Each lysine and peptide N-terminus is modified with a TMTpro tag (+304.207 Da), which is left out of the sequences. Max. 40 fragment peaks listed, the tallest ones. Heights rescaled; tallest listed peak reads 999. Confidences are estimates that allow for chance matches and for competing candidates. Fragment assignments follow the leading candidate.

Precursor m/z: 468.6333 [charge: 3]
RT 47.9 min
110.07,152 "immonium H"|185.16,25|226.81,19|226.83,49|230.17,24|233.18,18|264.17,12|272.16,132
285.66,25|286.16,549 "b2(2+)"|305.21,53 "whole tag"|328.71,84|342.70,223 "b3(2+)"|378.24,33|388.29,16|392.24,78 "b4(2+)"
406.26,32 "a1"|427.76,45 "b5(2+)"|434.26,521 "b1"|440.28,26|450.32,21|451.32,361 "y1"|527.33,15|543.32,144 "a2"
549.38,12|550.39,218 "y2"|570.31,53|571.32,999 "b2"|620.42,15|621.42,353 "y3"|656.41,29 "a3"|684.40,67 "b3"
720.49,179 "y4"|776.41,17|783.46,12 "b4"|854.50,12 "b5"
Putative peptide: EHIVAVK
Estimated confidence: firm, 99%
Not ruled out: n/a
Modified residues: only the fixed ones; Monoisotopic mass: 1402.8793 Da; Share of listed intensity explained: 87%; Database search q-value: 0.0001; Source protein: C-type lysozyme inhibitor domain-containing protein (Bd3155, Q6MIK0); Position in protein: 67-73; Protein's organism: Bdellovibrio bacteriovorus

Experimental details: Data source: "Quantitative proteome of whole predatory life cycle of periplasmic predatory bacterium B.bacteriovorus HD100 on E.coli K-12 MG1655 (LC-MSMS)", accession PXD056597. The biological source of the sample is Bdellovibrio bacteriovorus HD100. Recorded for this sample: strain: HD100 and K-12 MG1655; material: cell pellet; genotype: wild type; medium: Ca/HEPES buffer. The proteins had been digested by trypsin. Recorded on Orbitrap Fusion Lumos.